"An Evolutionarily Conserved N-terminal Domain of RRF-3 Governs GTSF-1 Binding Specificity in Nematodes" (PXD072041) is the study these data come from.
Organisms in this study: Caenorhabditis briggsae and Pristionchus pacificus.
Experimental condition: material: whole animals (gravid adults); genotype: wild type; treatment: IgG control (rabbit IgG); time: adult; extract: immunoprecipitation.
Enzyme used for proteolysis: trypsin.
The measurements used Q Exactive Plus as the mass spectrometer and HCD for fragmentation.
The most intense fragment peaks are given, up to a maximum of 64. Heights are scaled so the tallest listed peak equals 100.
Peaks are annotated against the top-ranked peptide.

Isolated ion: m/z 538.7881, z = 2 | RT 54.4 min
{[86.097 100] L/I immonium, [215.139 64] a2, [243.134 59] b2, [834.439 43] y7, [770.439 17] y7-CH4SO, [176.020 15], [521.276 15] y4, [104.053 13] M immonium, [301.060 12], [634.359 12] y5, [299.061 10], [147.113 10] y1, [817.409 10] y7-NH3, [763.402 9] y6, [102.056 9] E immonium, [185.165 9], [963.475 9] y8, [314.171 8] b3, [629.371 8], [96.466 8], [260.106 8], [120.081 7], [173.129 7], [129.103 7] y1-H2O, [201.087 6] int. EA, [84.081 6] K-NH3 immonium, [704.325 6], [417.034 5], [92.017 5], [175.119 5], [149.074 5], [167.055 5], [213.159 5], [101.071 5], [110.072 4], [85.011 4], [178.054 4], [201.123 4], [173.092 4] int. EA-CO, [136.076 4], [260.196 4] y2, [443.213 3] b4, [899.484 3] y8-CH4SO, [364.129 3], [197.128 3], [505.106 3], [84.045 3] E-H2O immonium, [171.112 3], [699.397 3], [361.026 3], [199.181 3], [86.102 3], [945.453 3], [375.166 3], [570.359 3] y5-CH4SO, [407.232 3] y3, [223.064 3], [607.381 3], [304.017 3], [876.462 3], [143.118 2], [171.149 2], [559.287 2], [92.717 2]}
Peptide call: LEAEINM(ox)LK
Probability correct: 99%
Mods: oxidation on M7
Elemental formula: C46H81N11O16S
Monoisotopic mass: 1075.5583 Da
Intensity explained: 68%
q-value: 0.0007
Organism: Pristionchus pacificus